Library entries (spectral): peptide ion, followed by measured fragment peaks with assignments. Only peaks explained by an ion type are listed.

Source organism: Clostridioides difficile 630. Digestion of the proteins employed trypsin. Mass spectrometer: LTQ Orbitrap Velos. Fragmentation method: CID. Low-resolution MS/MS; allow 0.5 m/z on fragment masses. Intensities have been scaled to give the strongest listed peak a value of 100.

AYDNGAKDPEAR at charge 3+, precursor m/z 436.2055
136.01 5 Y immonium
207.08 14 a2
235.06 7 b2
236.63 4 y4^2
246.17 3 y2
350.09 2 b3
418.36 13 b8^2
422.37 4 y8^2
472.31 8 y4
473.38 1 y4 iso1
479.41 8 y9^2
536.96 100 y10^2
618.50 20 y11^2
Estimated probability: 99%

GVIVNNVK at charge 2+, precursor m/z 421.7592
129.05 10 a2 or y1-H2O
157.05 14 b2
246.25 2 y2
270.14 24 b3
343.74 98 y6^2
360.26 2 y3
369.29 13 b4
474.32 26 y4
483.31 2 b5
573.37 76 y5
574.41 3 y5 iso1
579.37 4 b6-H2O
597.33 25 b6
598.32 6 b6 iso1
686.44 100 y6
696.48 3 b7
Estimated probability: 99%

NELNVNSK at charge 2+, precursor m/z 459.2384
216.12 9 a2
226.12 15 b2-H2O
234.14 2 y2
244.07 27 b2
329.25 3 a3
348.29 7 y3
357.24 18 b3
447.25 12 y4
450.53 72 precursor-H2O^2
471.29 3 b4
553.39 3 b5-NH3
561.38 37 y5
562.38 4 y5 iso1
570.36 4 b5
657.44 3 y6-NH3
674.46 100 y6
675.46 9 y6 iso1
684.51 2 b6
771.50 5 b7
772.54 2 b7 iso1
Estimated probability: 99%

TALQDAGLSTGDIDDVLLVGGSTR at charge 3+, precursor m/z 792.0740
363.26 3 y3
420.26 22 y4
421.33 2 y4 iso1
459.37 8 y5-H2O
460.36 2 y5-H2O iso1
477.30 55 y5
478.36 5 y5 iso1
529.42 2 b5
558.40 4 y6-H2O
576.39 26 y6
577.42 6 y6 iso1
600.48 5 b6
657.42 2 b7
689.51 13 y7
690.42 4 y7 iso1
737.52 5 b15^2
770.52 17 b8
771.52 8 b8 iso1
802.61 12 y8
803.55 4 y8 iso1
834.58 10 b17-H2O^2
843.69 62 b17^2
888.00 3 y18^2
900.16 89 b18^2
940.69 14 b19-H2O^2
949.75 100 b19^2
978.26 39 b20^2
1006.49 13 b21^2
1045.12 2 y21^2
1050.41 12 b22^2
1130.68 2 b12
1131.77 3 y11
1473.84 6 b15
1474.83 3 b15 iso1
1572.81 5 b16
Estimated probability: 99%

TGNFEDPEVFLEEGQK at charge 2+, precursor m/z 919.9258
332.16 2 y3
392.14 3 a4
420.20 5 b4
461.25 5 y4
531.25 3 b5-H2O
532.22 6 b5-NH3
549.16 5 b5
550.26 1 b5 iso1
590.29 10 y5
591.27 2 y5 iso1
646.20 8 b6-H2O
647.27 11 b6-NH3
648.37 1 b6-NH3 iso1
664.22 27 b6
665.22 5 b6 iso1
703.37 15 y6
704.44 3 y6 iso1
850.47 40 y7
851.46 9 y7 iso1
890.42 4 b8
891.39 2 b8 iso1
949.49 10 y8
950.63 4 y8 iso1
971.36 4 b9-H2O
972.43 7 b9-NH3
973.57 2 b9-NH3 iso1
989.50 20 b9
990.48 7 b9 iso1
1078.68 3 y9
1119.54 3 b10-NH3
1120.55 1 b10-NH3 iso1
1136.51 9 b10
1137.61 3 b10 iso1
1175.62 100 y10
1176.62 44 y10 iso1
1232.62 2 b11-NH3
1233.60 2 b11-NH3 iso1
1290.67 46 y11
1291.76 25 y11 iso1
1361.76 2 b12-NH3
1378.65 5 b12
1379.64 3 b12 iso1
1419.73 19 y12
1420.80 12 y12 iso1
1507.74 3 b13
1508.77 2 b13 iso1
1566.82 6 y13
1567.88 4 y13 iso1
1692.66 2 b15
1693.79 2 b15 iso1
Estimated probability: 99%